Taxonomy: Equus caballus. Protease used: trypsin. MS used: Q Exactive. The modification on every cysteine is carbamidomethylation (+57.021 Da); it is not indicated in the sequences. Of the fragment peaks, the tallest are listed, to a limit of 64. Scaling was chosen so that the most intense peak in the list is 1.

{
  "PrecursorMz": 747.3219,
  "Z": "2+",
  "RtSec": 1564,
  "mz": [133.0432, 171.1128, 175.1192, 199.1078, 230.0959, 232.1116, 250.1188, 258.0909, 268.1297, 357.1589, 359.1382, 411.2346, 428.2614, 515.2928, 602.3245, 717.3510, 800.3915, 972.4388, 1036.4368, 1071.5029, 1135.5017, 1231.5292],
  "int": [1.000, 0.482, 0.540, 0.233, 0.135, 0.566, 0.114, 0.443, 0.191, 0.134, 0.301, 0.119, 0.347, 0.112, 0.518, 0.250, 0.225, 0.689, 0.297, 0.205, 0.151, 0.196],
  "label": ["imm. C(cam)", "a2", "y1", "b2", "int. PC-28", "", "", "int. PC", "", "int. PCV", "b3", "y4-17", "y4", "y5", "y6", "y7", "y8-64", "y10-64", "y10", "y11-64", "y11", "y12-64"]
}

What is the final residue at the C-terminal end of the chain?
Arginine (R)

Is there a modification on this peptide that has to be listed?
Yes, the peptide bears oxidation on M7.

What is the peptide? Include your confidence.
TPCVGDM[+15.9949]DSSPGVR (near certain)

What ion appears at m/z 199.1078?
The ion b2 gives the peak at m/z 199.1078; it corresponds to the first 2 residues (TP), charge 1+.